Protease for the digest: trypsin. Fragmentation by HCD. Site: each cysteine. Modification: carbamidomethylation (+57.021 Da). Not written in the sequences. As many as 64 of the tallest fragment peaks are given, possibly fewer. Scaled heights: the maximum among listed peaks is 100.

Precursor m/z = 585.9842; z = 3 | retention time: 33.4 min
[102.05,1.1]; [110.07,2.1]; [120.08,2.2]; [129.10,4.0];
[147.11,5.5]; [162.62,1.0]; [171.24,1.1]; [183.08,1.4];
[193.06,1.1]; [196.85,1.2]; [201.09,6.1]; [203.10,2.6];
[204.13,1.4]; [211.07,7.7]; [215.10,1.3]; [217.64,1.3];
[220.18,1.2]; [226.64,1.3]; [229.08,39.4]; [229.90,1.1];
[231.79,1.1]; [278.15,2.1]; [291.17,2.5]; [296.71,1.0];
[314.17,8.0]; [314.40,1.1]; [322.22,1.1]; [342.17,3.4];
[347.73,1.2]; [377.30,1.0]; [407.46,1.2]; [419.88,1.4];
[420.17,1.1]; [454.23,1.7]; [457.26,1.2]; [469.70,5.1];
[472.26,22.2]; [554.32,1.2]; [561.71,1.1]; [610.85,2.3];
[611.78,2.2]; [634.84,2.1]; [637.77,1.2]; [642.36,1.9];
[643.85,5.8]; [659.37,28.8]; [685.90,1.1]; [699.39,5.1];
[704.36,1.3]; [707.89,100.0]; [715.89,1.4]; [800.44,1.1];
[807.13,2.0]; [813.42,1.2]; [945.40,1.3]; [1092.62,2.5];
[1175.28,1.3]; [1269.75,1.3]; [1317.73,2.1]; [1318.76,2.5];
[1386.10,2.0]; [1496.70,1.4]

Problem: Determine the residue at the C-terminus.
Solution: That is lysine (K).

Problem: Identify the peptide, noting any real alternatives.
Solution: [Acetyl]-EGIPPQQQRLIYSGK
How sure: very high
Could also be: none close

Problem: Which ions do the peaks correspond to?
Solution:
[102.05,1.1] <immonium E>; [110.07,2.1] <?>; [120.08,2.2] <?>; [129.10,4.0] <y1-H2O>;
[147.11,5.5] <y1>; [162.62,1.0] <?>; [171.24,1.1] <?>; [183.08,1.4] <?>;
[193.06,1.1] <?>; [196.85,1.2] <?>; [201.09,6.1] <a2>; [203.10,2.6] <?>;
[204.13,1.4] <y2>; [211.07,7.7] <b2-H2O>; [215.10,1.3] <?>; [217.64,1.3] <?>;
[220.18,1.2] <?>; [226.64,1.3] <?>; [229.08,39.4] <b2>; [229.90,1.1] <?>;
[231.79,1.1] <?>; [278.15,2.1] <?>; [291.17,2.5] <y3>; [296.71,1.0] <?>;
[314.17,8.0] <a3>; [314.40,1.1] <?>; [322.22,1.1] <?>; [342.17,3.4] <b3>;
[347.73,1.2] <?>; [377.30,1.0] <?>; [407.46,1.2] <?>; [419.88,1.4] <?>;
[420.17,1.1] <?>; [454.23,1.7] <y4>; [457.26,1.2] <?>; [469.70,5.1] <?>;
[472.26,22.2] <y12+++>; [554.32,1.2] <?>; [561.71,1.1] <?>; [610.85,2.3] <y10++>;
[611.78,2.2] <?>; [634.84,2.1] <?>; [637.77,1.2] <?>; [642.36,1.9] <?>;
[643.85,5.8] <?>; [659.37,28.8] <y11++>; [685.90,1.1] <?>; [699.39,5.1] <y12-NH3++>;
[704.36,1.3] <?>; [707.89,100.0] <y12++>; [715.89,1.4] <?>; [800.44,1.1] <?>;
[807.13,2.0] <?>; [813.42,1.2] <?>; [945.40,1.3] <?>; [1092.62,2.5] <y9>;
[1175.28,1.3] <?>; [1269.75,1.3] <?>; [1317.73,2.1] <y11>; [1318.76,2.5] <?>;
[1386.10,2.0] <?>; [1496.70,1.4] <?>